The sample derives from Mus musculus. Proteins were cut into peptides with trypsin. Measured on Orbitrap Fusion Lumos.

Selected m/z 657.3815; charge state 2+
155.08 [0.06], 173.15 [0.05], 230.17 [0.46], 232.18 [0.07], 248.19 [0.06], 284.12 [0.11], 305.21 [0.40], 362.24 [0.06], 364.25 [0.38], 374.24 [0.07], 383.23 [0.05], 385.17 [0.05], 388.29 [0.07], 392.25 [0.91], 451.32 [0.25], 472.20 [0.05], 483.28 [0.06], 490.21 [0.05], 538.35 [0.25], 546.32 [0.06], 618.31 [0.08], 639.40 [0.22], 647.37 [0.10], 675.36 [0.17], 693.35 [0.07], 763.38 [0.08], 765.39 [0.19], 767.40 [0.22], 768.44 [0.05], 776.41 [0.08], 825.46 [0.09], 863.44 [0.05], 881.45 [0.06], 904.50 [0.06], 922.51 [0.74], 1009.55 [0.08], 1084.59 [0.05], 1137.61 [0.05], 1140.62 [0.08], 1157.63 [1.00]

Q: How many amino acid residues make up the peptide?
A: Its length is 7 residues.

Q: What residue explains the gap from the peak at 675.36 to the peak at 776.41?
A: The residue matching the gap of 101.05 is threonine (T), residue mass 101.05.

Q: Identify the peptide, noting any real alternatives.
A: (+304.21)-SPGETSK(+304.21)
Assignment confidence: firm, 99%

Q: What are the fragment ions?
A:
451.32 y1
538.35 y2
639.40 y3
768.44 y4
825.46 y5
922.51 y6
392.25 b1
546.32 b3
675.36 b4
776.41 b5
863.44 b6
904.50 y6-H2O
364.25 a1
647.37 a4
155.08 int(PG)
284.12 int(PGE)
385.17 int(PGET)
472.20 int(PGETS)
305.21 cleaved tag

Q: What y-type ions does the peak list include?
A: y1, y2, y3, y4, y5 and y6.

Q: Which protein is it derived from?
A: NSFL1 cofactor p47 (Nsfl1c, Q9CZ44), residues 140 to 146.

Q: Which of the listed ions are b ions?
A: b1, b3, b4, b5 and b6.

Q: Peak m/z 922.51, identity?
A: Ion: y6. m/z: 922.51. Corresponds to the last 6 residues (PGETSK), charge 1+.